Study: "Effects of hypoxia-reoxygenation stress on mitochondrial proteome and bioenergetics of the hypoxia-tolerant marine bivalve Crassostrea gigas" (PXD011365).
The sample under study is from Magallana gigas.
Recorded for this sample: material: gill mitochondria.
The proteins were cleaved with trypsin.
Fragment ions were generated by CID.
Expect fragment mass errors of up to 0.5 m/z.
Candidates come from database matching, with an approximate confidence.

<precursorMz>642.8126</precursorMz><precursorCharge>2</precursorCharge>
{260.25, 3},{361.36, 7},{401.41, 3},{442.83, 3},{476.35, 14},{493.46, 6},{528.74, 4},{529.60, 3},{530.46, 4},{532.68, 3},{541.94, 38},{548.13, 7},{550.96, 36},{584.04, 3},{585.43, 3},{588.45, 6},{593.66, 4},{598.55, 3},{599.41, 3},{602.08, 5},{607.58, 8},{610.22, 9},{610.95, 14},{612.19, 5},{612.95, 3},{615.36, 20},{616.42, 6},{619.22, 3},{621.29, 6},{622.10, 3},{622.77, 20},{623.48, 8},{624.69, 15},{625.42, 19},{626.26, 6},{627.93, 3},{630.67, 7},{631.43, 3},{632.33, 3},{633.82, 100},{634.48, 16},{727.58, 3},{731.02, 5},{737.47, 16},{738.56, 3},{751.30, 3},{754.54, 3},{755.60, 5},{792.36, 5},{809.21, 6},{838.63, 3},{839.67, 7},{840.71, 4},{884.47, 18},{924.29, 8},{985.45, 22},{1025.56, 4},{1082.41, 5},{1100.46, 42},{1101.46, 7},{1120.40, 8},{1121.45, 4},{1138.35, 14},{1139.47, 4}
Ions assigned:
- 260.25: y2
- 361.36: y3
- 401.41: b4
- 476.35: y4
- 541.94: y9-H2O++
- 548.13: b5
- 550.96: y9++
- 623.48: y5
- 633.82: p-H2O++
- 737.47: y6
- 738.56: y6 M+1
- 792.36: b7-NH3
- 884.47: y7
- 924.29: b8
- 985.45: y8
- 1025.56: b9
- 1082.41: y9-H2O
- 1100.46: y9
- 1101.46: y9 M+1
- 1120.40: b10-H2O
- 1138.35: b10
- 1139.47: b10 M+1
Peptide: ALDTM[+15.9949]NFDTIK 99%
Mods: oxidation on M5
Theoretical neutral mass: 1283.6068 Da
Mass error: +3.0 ppm
Matched intensity: 59%
Bonds covered: 9 of 10
Order not fixed by the main ion series: A1-L2